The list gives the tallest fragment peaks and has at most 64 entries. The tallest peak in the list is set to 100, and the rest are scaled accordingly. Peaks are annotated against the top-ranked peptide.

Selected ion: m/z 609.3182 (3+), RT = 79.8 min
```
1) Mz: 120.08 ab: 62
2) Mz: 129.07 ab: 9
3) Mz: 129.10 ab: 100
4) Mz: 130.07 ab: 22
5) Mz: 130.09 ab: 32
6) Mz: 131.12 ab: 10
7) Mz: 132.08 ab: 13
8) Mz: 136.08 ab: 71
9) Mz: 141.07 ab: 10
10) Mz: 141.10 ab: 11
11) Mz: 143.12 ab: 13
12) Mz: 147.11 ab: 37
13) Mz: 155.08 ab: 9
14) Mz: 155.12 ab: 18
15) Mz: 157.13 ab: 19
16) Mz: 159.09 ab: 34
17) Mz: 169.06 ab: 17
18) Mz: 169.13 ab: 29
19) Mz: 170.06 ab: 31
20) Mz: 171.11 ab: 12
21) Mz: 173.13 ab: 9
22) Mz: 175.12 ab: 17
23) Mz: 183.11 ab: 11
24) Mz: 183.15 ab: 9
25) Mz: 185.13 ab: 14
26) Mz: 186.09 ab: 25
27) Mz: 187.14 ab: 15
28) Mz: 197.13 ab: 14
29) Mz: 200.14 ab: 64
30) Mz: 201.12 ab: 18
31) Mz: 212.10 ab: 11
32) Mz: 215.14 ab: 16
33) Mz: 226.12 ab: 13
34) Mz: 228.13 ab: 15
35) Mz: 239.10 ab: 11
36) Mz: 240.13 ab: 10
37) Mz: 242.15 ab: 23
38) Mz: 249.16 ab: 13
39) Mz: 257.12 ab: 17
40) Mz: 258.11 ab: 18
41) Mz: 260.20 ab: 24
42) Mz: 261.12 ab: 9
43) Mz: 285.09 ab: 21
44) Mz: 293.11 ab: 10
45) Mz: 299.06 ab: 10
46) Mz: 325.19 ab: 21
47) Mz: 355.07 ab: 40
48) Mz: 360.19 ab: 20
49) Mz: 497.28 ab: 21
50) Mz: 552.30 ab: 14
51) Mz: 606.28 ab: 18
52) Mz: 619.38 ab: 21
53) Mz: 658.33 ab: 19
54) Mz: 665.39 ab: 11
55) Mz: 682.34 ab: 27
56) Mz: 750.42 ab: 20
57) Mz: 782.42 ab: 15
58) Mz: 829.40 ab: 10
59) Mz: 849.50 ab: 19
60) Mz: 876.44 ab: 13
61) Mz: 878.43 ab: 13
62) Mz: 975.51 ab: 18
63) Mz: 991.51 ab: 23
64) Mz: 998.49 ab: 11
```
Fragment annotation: 147.11 [y1], 260.20 [y2], 552.30 [y4], 665.39 [y5], 497.28 [b5], 782.42 [b8], 998.49 [b10], 129.10 [y1-H2O], 130.09 [y1-NH3], 876.44 [y15-NH3^2+], 136.08 [immonium Y]
Proposed peptides:
- GSRPVIGDTDYIYEIK 90%
Modified residues: none
Molecular formula: C82H128N20O27
Theoretical neutral mass: 1824.9258 Da
Error: +3.8 ppm
Backbone bonds with an ion: 7 of 15
Precursor neutral mass: 1824.933 Da
Order taken from the database: G1-V5, I6-D8, T9-D10, Y13-E14
Probable co-eluting peptide: ANAIVMPYVIK, charge 2, m/z 609.85; its peaks: 186.09 [b2], 257.12 [b3], 619.38 [y5], 750.42 [y6], 849.50 [y7]

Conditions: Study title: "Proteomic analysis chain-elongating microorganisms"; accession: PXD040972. Recorded for this sample: organism: Clostridium kluyveri-dominated enrichment culture; material: cell pellet; medium: mineral medium. enzyme=trypsin. Instrument used: Q Exactive. Fragmentation used: HCD.